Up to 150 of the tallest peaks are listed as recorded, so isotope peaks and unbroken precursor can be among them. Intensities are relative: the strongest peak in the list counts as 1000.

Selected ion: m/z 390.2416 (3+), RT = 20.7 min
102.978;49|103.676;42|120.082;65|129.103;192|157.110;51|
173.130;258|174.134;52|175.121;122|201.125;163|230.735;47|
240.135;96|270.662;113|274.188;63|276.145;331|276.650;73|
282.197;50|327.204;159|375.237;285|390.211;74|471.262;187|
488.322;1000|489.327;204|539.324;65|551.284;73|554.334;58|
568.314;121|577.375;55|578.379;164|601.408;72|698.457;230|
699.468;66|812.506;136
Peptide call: VEKNPLLSLR
How sure: confident
PTMs: none
Monoisotopic mass: 1167.6976 Da
Bond coverage: 6 of 9
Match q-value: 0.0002
Protein: Prokaryotic membrane lipoprotein lipid attachment site profile (DEACI_1834, A0A8S0WXX1)
Order not shown by the fragments: V1-K3, S8-L9
Peak annotations:
- y1+, 175.121
- y3+, 375.237
- y4+, 488.322
- y5+, 601.408
- y6+, 698.457
- y7+, 812.506
- b4+, 471.262
- b5+, 568.314
- y1-H2O+, 157.110
- b5-NH3+, 551.284
- b5-NH3++, 276.145
- a2+, 201.125
- y4+ isotope, 489.327

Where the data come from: Source species: Acididesulfobacillus acetoxydans. Recorded for this sample: strain: DSM 29876; material: cells; medium: anoxic basal medium with glycerol and yeast extract; time: mid-exponential phase; treatment: nitrate as electron acceptor (20 mM nitrate). Digestion enzyme: trypsin. Fragmentation was carried out by HCD, with Orbitrap Exploris 480 as the instrument.